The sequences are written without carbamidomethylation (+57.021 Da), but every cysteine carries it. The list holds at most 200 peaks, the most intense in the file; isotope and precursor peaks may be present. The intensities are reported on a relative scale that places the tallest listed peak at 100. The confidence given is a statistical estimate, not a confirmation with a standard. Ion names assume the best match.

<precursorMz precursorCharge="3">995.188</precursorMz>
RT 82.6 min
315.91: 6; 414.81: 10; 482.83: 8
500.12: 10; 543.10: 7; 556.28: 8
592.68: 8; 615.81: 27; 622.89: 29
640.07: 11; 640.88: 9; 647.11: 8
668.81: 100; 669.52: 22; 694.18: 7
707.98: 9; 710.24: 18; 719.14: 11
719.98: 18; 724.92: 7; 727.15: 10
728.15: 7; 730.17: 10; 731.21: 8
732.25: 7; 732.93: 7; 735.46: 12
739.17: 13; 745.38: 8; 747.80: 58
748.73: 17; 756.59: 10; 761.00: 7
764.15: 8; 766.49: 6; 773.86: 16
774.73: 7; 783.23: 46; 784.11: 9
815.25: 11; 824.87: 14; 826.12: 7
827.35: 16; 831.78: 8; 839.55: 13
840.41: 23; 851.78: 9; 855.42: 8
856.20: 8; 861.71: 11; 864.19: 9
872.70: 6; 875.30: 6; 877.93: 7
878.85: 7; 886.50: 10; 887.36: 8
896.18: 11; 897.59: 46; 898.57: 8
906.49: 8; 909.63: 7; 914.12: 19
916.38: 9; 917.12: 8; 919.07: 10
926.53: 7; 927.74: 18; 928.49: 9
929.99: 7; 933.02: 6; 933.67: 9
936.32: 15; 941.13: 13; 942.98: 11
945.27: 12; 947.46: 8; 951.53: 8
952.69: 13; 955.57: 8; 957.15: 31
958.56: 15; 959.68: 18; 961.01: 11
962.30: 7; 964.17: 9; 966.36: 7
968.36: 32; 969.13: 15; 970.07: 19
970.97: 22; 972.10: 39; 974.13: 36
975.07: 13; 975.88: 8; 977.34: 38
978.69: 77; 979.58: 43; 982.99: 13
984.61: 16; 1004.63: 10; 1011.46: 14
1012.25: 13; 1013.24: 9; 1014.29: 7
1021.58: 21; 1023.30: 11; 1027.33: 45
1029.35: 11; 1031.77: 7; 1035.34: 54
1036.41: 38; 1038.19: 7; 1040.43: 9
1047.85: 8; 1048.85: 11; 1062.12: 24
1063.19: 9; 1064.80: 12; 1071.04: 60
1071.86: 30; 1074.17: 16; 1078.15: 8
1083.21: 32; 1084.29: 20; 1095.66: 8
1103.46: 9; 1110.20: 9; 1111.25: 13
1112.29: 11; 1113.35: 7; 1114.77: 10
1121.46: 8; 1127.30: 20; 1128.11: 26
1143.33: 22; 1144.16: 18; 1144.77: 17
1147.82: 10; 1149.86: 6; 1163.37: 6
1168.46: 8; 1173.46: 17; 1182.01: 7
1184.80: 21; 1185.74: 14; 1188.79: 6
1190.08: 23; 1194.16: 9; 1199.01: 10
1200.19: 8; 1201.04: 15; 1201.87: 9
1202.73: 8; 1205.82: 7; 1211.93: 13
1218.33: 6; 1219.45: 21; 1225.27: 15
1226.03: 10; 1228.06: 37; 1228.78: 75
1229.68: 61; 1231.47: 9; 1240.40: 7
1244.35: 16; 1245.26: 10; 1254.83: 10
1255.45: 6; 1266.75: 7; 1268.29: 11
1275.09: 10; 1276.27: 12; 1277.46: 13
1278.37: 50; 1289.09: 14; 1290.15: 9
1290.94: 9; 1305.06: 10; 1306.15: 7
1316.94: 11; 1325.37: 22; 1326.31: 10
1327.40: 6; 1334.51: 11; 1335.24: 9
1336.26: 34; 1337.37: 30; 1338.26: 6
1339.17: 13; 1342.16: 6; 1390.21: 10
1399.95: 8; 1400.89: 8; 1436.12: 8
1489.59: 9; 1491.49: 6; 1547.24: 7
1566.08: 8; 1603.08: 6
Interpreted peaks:
| m/z | ion |
|---|---|
| 640.07 | y(5) |
| 727.15 | y(6) |
| 941.13 | y(8) |
| 1083.21 | y(10) |
| 1336.26 | y(13) |
| 668.81 | y(13)++ |
| 719.14 | y(14)++ |
| 747.80 | y(15)++ |
| 783.23 | y(16)++ |
| 897.59 | y(18)++ |
| 978.69 | y(19)++ |
| 1035.34 | y(20)++ |
| 1071.04 | y(21)++ |
| 1127.30 | y(22)++ |
| 1184.80 | y(23)++ |
| 1228.78 | y(24)++ |
| 1278.37 | y(25)++ |
| 1334.51 | y(26)++ |
| 315.91 | b(3) |
| 730.17 | b(7) |
| 914.12 | b(9) |
| 1027.33 | b(10) |
| 1489.59 | b(14) |
| 745.38 | b(14)++ |
| 773.86 | b(15)++ |
| 872.70 | b(17)++ |
| 977.34 | b(20)-H2O++ |
| 1084.29 | y(10) M+1 |
| 1337.37 | y(13) M+1 |
Top hit: LN(+0.98)SLVSDLALYDIAGTPGVAADVSHINTR
How sure: 85%
Other possibilities: LNSLVSDLALYDIAGTPGVAADVSHINTR picked at isotope +1 (5%)
The 1 Da shift has two readings: isotope or deamidation.
Molecular formula: C130H211N35O45
Calculated monoisotopic mass: 2982.5298 Da
Intensity explained: 31%
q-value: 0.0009
Measured neutral mass: 2982.542 Da
Order taken from the database: L1-S3, D12-I13, G18-V19, D22-V23, H25-R29

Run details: The digesting enzyme was trypsin. Fragmentation = CID. Fragments were measured at unit resolution, so match them within 0.5 m/z.